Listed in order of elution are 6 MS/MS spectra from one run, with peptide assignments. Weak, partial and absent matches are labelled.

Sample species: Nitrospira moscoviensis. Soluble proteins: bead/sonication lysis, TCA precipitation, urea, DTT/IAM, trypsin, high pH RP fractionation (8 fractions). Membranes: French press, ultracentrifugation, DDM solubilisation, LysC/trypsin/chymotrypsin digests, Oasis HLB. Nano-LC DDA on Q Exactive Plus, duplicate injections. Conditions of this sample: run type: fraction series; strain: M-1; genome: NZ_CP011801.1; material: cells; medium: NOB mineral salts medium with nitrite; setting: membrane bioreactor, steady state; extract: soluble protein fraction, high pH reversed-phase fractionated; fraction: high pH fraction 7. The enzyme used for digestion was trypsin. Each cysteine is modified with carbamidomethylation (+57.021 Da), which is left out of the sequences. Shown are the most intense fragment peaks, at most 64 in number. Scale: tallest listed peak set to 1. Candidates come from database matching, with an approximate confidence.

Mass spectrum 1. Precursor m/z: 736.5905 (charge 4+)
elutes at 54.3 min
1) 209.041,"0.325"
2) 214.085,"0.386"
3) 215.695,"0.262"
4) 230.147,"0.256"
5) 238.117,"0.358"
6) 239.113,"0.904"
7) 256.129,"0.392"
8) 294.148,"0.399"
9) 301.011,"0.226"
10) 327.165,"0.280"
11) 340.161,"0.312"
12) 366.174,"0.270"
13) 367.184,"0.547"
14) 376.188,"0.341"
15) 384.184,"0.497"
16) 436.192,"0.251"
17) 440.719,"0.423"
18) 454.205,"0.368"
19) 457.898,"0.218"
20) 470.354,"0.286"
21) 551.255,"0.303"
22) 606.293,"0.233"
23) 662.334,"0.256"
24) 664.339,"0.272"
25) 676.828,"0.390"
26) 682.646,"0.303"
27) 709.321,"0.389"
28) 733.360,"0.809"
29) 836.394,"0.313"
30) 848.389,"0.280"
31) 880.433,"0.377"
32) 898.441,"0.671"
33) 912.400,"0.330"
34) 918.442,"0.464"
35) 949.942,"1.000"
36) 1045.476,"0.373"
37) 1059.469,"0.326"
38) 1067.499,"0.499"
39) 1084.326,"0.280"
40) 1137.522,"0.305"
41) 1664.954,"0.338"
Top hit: THTNPLSFM(+15.99)PSAAGVGSAAAFGHSAEHM(+15.99)K - 0.90
Modified residues: oxidation on M9 and oxidation on M28
Calculated mass: 2942.3440 Da
Backbone bonds with an ion: 12 of 28
Species: Nitrospira moscoviensis
Identified fragments: [(238.12, "internal PSA-18"), (239.11, "b2"), (256.13, "internal PSA"), (294.15, "y2"), (327.17, "internal PSAA"), (340.16, "b3"), (367.18, "b7-18^2"), (376.19, "b7^2"), (384.18, "internal PSAAG"), (436.19, "b4-18"), (440.72, "b8-18^2"), (454.21, "b4"), (551.26, "b5"), (664.34, "b6"), (682.65, "y21^3"), (733.36, "b7-18"), (836.39, "b17^2"), (880.43, "b8-18"), (898.44, "b8"), (912.40, "y8"), (949.94, "y20^2"), (1045.48, "b9"), (1059.47, "y9")]

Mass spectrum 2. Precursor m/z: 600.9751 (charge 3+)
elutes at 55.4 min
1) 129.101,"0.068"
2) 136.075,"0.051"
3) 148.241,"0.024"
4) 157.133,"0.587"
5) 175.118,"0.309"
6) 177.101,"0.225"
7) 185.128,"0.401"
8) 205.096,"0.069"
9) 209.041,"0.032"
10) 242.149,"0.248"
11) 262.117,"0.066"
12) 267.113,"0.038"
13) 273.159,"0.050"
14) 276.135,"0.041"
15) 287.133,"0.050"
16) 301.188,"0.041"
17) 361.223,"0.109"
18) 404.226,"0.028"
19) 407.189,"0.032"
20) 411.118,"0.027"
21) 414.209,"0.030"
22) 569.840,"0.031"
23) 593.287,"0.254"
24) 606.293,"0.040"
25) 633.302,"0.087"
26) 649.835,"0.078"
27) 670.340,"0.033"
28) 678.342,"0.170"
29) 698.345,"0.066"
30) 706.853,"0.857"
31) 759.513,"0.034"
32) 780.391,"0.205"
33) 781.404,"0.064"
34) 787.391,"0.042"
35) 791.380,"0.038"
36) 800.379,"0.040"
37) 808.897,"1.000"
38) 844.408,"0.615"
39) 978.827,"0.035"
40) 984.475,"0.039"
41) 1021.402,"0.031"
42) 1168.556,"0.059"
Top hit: LAGFGGLGQRPNPMTER - 0.99
Modified residues: none
Calculated mass: 1799.9101 Da
Backbone bonds with an ion: 8 of 16
Species: Nitrospira moscoviensis
Identified fragments: [(157.13, "a2"), (175.12, "y1"), (177.10, "internal GF-28"), (185.13, "b2"), (205.10, "internal GF"), (242.15, "b3"), (262.12, "internal GFG"), (276.14, "internal AGF"), (287.13, "y2-17"), (593.29, "y10^2"), (633.30, "y5"), (649.84, "y11^2"), (678.34, "y12^2"), (698.35, "y13-17^2"), (706.85, "y13^2"), (780.39, "y14^2"), (800.38, "y15-17^2"), (808.90, "y15^2"), (1168.56, "y10-17")]

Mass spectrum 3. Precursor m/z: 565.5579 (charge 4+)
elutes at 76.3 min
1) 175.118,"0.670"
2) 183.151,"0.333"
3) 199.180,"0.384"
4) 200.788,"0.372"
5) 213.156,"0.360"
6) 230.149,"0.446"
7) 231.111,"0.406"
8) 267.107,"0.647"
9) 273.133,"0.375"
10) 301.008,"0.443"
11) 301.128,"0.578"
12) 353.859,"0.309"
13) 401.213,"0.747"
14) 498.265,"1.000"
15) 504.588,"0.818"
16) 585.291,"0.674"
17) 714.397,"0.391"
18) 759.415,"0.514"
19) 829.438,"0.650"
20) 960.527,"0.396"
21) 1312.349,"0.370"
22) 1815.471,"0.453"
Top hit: TKLVDFGLRPLFEASSPPER - 0.90
Modified residues: none
Calculated mass: 2258.2059 Da
Backbone bonds with an ion: 4 of 19
Species: Nitrospira moscoviensis
Identified fragments: [(175.12, "y1"), (230.15, "b2"), (401.21, "y3"), (498.27, "y4")]

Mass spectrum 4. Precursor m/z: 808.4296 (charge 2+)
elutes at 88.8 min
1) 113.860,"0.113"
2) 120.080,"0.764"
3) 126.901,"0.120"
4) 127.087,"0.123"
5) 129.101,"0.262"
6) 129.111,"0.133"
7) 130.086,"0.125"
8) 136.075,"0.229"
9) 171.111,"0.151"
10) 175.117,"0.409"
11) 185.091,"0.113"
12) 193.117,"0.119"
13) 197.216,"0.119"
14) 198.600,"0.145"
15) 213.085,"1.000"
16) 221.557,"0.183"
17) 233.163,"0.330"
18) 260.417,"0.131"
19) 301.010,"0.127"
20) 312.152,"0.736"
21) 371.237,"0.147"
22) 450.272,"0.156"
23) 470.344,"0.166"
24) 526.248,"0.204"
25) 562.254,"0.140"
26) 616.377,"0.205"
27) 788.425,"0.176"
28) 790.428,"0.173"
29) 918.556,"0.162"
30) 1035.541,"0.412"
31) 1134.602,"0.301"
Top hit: unassigned

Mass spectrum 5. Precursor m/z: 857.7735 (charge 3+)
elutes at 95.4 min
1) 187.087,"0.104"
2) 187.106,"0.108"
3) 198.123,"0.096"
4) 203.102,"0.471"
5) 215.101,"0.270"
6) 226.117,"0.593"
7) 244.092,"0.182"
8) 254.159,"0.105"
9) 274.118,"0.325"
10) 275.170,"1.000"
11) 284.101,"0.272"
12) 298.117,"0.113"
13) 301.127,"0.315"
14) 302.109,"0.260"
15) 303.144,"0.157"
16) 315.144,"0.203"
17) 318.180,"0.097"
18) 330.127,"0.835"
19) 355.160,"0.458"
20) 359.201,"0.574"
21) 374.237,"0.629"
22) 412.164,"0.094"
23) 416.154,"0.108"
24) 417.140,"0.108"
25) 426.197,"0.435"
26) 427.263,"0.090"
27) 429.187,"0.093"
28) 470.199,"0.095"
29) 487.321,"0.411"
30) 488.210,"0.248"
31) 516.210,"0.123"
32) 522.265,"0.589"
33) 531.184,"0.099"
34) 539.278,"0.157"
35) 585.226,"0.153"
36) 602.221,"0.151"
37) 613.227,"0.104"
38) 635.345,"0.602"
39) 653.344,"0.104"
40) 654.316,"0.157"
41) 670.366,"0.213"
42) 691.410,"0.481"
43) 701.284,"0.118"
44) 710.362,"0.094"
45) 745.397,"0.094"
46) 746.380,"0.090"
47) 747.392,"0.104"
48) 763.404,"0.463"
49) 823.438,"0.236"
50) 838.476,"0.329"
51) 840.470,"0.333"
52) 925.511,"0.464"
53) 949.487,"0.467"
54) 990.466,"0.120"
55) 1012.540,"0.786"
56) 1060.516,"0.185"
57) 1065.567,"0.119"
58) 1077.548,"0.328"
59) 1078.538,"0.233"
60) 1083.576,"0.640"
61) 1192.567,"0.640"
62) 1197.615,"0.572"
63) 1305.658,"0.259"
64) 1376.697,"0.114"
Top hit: no peptide assigned

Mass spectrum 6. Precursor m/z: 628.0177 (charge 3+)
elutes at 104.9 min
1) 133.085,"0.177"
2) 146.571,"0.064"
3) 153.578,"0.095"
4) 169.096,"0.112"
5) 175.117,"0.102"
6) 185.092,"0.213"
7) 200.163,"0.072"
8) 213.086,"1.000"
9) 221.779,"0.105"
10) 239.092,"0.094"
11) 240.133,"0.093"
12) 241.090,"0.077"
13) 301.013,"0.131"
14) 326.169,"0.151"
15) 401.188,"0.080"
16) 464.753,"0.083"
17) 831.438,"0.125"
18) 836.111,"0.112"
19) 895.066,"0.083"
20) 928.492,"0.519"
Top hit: unidentified